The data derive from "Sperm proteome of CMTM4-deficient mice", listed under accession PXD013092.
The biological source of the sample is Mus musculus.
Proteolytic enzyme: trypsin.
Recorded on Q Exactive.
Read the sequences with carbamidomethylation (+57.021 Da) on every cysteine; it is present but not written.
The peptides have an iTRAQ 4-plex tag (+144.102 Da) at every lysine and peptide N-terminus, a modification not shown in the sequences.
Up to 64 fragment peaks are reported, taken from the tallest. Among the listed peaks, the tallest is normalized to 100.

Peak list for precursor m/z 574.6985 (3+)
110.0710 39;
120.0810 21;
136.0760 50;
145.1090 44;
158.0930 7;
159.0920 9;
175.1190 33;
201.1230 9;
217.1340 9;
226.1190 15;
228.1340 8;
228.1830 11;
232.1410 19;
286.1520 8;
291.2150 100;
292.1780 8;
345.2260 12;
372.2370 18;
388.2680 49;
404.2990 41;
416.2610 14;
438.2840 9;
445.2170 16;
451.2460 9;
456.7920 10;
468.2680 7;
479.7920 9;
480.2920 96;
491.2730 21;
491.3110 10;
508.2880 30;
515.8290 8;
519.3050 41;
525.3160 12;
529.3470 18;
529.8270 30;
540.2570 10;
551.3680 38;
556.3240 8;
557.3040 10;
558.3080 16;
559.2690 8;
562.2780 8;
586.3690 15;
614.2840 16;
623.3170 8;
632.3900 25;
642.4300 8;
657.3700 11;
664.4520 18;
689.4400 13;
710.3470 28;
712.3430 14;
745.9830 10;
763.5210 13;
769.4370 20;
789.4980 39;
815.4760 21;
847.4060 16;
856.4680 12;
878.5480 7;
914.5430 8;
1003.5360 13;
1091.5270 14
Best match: SLLNKDVIFLK, probability 0.99
PTMs: only the fixed ones
Calculated mass: 1721.0817 Da
Precursor mass error: -4.6 ppm
Organism: Mus musculus
Peak identities:
291.2150 → y1
480.2920 → b6++
145.1090 → intact tag
404.2990 → y2
551.3680 → y3
529.8270 → b7++
120.0810 → Imm-F
232.1410 → b1
664.4520 → y4
586.3690 → b8++
763.5210 → y5
689.4400 → y9++
345.2260 → b2
745.9830 → y10++
878.5480 → y6